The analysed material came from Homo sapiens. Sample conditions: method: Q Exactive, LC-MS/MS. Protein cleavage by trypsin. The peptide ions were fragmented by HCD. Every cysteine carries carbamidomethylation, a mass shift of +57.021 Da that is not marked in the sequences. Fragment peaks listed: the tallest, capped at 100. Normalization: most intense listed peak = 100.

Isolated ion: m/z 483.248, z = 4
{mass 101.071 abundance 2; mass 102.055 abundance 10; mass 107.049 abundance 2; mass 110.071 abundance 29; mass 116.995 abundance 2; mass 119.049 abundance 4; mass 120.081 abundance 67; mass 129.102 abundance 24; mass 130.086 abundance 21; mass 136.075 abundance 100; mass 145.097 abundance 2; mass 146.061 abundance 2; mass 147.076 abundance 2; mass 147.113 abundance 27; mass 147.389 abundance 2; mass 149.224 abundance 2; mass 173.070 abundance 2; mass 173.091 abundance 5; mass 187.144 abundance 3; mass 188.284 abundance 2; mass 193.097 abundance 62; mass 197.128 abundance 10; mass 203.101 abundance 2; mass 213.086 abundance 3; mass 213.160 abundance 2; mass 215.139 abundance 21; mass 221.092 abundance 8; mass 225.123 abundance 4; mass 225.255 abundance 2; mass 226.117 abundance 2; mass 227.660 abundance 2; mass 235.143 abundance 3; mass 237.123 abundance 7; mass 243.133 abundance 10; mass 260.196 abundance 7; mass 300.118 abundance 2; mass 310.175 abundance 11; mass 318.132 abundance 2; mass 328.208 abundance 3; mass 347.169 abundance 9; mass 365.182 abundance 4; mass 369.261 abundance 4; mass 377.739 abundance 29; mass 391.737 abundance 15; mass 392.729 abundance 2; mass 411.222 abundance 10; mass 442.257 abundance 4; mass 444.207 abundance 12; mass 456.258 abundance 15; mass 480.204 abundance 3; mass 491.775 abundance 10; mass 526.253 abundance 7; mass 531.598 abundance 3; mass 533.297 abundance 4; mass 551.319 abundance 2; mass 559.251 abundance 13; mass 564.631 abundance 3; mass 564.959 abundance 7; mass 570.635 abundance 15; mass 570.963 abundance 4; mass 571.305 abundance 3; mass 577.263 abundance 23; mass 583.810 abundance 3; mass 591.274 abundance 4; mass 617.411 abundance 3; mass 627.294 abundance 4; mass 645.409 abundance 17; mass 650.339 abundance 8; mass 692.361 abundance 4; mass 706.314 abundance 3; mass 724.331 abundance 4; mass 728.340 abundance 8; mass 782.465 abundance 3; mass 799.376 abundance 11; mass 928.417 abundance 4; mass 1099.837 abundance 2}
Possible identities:
- GYVIRLYHEATTDTYK - 99%
Modified residues: none; Formula: C88H132N22O27; Calculated mass: 1928.9632 Da; Backbone bonds with an ion: 9 of 15; Species: Homo sapiens; Neutral mass: 1928.963 Da; Residues whose order the peaks leave open: G1-Y2, V3-H8
Matched peaks:
  136.075 immonium Y
  193.097 a2
  110.071 immonium H
  147.113 y1
  129.102 y1-H2O
  130.086 y1-NH3
  570.635 y14³⁺
  310.175 y2
  799.376 y7
  411.222 y3
  102.055 immonium E
  221.092 b2
  728.340 y6
  526.253 y4
  173.091 AT internal
  627.294 y5
  928.417 y8
  369.261 VIR internal
  147.076 y2-NH3²⁺
  145.097 AT-CO internal
  213.160 VI internal
  203.101 TT internal